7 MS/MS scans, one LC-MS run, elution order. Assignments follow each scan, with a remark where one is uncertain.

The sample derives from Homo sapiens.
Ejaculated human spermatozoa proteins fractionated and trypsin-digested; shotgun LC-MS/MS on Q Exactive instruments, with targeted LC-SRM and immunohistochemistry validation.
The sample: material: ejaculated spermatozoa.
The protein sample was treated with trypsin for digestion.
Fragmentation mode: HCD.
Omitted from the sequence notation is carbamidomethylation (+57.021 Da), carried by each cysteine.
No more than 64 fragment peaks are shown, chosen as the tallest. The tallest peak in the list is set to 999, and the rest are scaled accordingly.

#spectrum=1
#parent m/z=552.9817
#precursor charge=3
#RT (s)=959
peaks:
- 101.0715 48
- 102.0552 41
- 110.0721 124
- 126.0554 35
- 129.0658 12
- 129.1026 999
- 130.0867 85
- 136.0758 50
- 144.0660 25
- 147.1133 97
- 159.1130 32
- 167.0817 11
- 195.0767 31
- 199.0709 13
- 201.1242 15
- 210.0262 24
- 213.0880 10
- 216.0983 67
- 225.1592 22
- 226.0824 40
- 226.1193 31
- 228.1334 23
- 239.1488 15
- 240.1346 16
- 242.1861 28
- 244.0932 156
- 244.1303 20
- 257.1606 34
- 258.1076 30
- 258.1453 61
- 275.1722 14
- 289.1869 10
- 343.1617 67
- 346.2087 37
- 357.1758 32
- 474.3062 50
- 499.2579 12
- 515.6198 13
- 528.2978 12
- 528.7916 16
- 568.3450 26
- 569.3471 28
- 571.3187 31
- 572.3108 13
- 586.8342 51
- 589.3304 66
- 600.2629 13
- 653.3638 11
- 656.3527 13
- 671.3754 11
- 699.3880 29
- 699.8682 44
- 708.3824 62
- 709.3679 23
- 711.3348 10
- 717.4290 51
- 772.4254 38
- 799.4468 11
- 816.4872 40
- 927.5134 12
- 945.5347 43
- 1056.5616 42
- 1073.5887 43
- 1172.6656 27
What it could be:
1) IKNEVQEVKDKAQK	secure
Assignments: [(129.10, "y1-18"), (147.11, "y1"), (130.09, "y1-17"), (343.16, "int(NEV)"), (589.33, "y5"), (708.38, "y12^2+"), (258.15, "y2-17"), (586.83, "y10^2+"), (717.43, "y6"), (474.31, "y4"), (101.07, "Imm-Q"), (699.87, "y12-17^2+"), (1073.59, "y9"), (945.53, "y8"), (1056.56, "y9-17"), (102.06, "Imm-E"), (816.49, "y7"), (772.43, "y13^2+"), (346.21, "y3"), (257.16, "y2-18"), (357.18, "int(EVQ)"), (571.32, "y5-18"), (242.19, "b2"), (1172.67, "y10"), (225.16, "b2-17"), (528.79, "y9-17^2+"), (275.17, "y2"), (572.31, "y5-17"), (927.51, "y8-18"), (528.30, "y9-18^2+")]

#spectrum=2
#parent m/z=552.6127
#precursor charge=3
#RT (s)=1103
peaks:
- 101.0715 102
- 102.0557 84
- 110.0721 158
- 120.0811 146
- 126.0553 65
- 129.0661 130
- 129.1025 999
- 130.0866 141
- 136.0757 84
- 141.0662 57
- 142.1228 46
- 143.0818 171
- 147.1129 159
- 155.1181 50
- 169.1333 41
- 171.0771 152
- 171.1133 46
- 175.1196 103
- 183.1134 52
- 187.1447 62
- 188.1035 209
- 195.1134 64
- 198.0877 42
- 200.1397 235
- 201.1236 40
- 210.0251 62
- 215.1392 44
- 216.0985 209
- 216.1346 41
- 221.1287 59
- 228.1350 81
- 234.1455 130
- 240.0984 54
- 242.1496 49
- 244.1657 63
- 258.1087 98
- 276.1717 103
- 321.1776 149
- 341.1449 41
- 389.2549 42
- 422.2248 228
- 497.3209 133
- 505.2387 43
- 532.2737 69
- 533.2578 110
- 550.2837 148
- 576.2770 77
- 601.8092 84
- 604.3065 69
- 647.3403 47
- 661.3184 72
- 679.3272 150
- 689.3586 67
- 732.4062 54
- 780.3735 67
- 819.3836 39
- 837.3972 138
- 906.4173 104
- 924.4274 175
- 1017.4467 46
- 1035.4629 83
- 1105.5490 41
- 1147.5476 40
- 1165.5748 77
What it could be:
1) NTFKLQSGTEQTSSK	secure
Assignments: [(129.10, "y1-18"), (422.22, "y4"), (188.10, "a2"), (216.10, "b2"), (924.43, "y9"), (147.11, "y1"), (679.33, "y6"), (321.18, "y3"), (550.28, "y5"), (120.08, "Imm-F"), (130.09, "y1-17"), (837.40, "y8"), (234.15, "y2"), (533.26, "y5-17"), (906.42, "y9-18"), (276.17, "int(FK)"), (101.07, "Imm-Q"), (258.11, "int(EQ)"), (102.06, "Imm-E"), (1035.46, "y10-17"), (1165.57, "y11"), (661.32, "y6-18"), (532.27, "y5-18"), (780.37, "y7"), (240.10, "int(EQ-18)"), (732.41, "b6"), (242.15, "int(LQ)"), (647.34, "y12^2+"), (389.25, "int(FKL)"), (198.09, "b2-18"), (216.13, "y2-18"), (819.38, "y8-18")]

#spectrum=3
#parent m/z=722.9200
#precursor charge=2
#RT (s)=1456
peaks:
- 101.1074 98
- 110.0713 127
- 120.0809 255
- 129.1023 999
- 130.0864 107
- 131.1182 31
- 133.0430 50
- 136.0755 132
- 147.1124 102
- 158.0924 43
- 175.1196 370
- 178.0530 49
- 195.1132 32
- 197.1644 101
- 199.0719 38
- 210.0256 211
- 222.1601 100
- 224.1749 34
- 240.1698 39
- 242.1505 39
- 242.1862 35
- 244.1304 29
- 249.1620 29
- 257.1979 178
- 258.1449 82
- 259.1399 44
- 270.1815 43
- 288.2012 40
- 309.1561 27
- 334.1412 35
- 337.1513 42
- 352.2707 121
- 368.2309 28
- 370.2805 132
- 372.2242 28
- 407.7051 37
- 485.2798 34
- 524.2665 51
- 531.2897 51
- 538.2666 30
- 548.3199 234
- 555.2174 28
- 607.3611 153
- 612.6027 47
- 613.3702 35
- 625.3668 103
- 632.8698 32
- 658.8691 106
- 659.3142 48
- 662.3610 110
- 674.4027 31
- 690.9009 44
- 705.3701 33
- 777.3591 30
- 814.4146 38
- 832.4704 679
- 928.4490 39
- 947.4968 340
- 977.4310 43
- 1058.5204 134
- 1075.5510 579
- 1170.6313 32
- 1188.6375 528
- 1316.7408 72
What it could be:
1) KKIQDGLNPYLR	secure
Assignments: [(832.47, "y7"), (1075.55, "y9"), (1188.64, "y10"), (175.12, "y1"), (947.50, "y8"), (548.32, "y4"), (257.20, "b2"), (1058.52, "y9-17"), (136.08, "Imm-Y"), (370.28, "b3"), (352.27, "b3-18"), (662.36, "y5"), (658.87, "y11^2+"), (101.11, "a1"), (1316.74, "y11"), (531.29, "y4-17"), (158.09, "y1-17"), (288.20, "y2"), (242.15, "int(IQ)"), (240.17, "b2-17"), (613.37, "b5"), (242.19, "int(KI)"), (1170.63, "y10-18")]

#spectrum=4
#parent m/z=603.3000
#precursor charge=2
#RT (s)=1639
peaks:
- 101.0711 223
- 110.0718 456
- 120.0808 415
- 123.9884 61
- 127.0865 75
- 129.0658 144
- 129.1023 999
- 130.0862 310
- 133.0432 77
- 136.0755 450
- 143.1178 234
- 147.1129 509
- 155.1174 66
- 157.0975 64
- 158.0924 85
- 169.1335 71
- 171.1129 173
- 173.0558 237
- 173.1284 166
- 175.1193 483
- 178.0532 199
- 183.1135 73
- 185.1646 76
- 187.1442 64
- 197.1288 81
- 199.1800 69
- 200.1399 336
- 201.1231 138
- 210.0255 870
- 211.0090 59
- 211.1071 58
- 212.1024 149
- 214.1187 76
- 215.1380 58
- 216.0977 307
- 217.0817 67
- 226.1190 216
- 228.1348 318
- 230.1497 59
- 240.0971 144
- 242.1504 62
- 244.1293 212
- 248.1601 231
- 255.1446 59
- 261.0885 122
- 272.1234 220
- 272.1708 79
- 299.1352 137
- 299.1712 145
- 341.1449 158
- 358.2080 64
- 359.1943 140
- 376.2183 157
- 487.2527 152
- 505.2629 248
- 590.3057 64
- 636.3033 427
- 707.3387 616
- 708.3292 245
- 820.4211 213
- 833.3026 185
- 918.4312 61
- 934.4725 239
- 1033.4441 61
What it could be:
1) DGVNLAMEQTK	probable
Assignments: [(129.10, "y1-18"), (707.34, "y6"), (147.11, "y1"), (636.30, "y5"), (130.09, "y1-17"), (505.26, "y4"), (934.47, "y8"), (173.06, "b2"), (248.16, "y2"), (101.07, "Imm-Q"), (272.12, "b3"), (820.42, "y7"), (244.13, "a3"), (376.22, "y3"), (487.25, "y4-18"), (299.17, "int(NLA)"), (359.19, "y3-17"), (358.21, "y3-18"), (230.15, "y2-18")]

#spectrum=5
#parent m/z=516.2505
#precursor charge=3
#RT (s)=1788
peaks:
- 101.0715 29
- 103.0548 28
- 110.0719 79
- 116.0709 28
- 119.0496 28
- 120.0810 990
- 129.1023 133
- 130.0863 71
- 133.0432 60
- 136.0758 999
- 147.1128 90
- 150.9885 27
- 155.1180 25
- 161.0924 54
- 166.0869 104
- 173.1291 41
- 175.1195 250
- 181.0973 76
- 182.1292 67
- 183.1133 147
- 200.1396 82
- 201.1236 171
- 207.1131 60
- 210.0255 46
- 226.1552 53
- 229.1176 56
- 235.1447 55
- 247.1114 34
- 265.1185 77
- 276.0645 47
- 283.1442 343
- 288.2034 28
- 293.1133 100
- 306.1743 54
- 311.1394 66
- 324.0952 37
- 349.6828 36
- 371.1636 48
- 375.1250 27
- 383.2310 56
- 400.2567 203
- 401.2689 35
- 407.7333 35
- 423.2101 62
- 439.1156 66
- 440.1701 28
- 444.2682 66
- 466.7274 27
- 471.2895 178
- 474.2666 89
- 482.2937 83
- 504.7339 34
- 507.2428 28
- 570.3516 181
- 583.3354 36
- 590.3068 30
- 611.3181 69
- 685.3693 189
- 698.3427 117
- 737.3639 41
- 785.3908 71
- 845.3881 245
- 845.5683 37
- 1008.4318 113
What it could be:
1) FYEVYCDVAPKR	uncertain
Assignments: [(136.08, "Imm-Y"), (120.08, "Imm-F"), (283.14, "a2"), (175.12, "y1"), (311.14, "b2"), (133.04, "Imm-C(cam)")]

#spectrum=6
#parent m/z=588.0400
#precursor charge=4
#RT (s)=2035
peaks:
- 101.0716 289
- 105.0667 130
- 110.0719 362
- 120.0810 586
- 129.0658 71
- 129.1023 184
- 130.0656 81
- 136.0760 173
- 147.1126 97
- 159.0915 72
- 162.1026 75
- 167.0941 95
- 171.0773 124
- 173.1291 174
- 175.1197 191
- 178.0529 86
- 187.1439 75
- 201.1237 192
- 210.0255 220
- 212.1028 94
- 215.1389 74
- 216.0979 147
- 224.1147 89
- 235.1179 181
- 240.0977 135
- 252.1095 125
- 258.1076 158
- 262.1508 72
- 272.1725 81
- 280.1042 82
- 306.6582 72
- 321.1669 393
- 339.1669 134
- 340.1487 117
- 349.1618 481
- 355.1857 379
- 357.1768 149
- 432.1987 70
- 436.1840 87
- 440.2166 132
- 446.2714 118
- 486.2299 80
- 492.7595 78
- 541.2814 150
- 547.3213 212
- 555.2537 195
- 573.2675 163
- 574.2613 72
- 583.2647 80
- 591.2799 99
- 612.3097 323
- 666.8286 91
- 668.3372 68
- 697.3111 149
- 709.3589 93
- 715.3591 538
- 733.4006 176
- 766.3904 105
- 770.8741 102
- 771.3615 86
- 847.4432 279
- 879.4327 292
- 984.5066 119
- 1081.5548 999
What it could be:
1) QEVFSLSQ[+0.9840]PGGHPHNWTAISR	probable
2) QEVFSLSQPGGHPHNWTAISR with an M+1 precursor	outside chance
Assignments, assuming the first: [(1081.55, "y9"), (120.08, "Imm-F"), (715.36, "y13^2+"), (349.16, "int(PHN)"), (110.07, "Imm-H"), (101.07, "a1"), (847.44, "y7"), (547.32, "y5"), (201.12, "int(SL)"), (175.12, "y1"), (235.12, "int(HP)"), (733.40, "y6"), (173.13, "int(SL-28)"), (573.27, "b5-18"), (258.11, "b2"), (541.28, "y9^2+"), (357.18, "b3"), (240.10, "b2-18"), (339.17, "b3-18"), (252.11, "int(HN)"), (984.51, "y8"), (446.27, "y4"), (340.15, "b3-17"), (770.87, "y14-18^2+"), (591.28, "b5"), (212.10, "int(PGG)"), (666.83, "y12^2+"), (224.11, "int(HN-28)"), (771.36, "y14-17^2+"), (486.23, "b4-18"), (492.76, "y8^2+"), (159.09, "Imm-W"), (262.15, "y2")]

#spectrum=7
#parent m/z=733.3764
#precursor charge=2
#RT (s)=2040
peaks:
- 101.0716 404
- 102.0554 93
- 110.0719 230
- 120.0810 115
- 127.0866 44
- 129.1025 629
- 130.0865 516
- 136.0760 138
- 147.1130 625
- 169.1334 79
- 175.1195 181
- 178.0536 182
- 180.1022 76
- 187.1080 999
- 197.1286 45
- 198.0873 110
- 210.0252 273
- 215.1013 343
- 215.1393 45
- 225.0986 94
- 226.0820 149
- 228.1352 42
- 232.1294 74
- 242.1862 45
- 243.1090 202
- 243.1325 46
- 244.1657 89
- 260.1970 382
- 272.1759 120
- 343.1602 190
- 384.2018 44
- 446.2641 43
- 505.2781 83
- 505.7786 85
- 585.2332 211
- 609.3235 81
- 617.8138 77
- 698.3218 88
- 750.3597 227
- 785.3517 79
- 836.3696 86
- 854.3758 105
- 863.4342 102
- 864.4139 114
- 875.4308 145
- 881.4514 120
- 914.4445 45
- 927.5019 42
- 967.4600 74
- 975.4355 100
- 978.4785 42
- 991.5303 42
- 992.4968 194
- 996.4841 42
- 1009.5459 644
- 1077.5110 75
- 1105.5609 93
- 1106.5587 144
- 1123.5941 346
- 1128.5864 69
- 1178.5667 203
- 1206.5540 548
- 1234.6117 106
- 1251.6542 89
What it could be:
1) DVQNPFRYGEIK	secure
Assignments: [(187.11, "a2"), (1009.55, "y8"), (129.10, "y1-18"), (147.11, "y1"), (1206.55, "b10"), (130.09, "y1-17"), (101.07, "Imm-Q"), (260.20, "y2"), (1123.59, "y9"), (215.10, "b2"), (750.36, "int(PFRYGE)"), (1178.57, "a10"), (243.11, "int(QN)"), (343.16, "b3"), (1106.56, "y9-17"), (136.08, "Imm-Y"), (120.08, "Imm-F"), (1234.61, "y10-17"), (102.06, "Imm-E"), (1251.65, "y10"), (505.78, "y8^2+ isotope"), (505.28, "y8^2+"), (609.32, "y5"), (617.81, "y10-17^2+"), (1077.51, "b9"), (243.13, "int(EI)"), (215.14, "int(EI-28)"), (242.19, "y2-18"), (446.26, "y4"), (991.53, "y8-18"), (228.14, "int(VQ)")]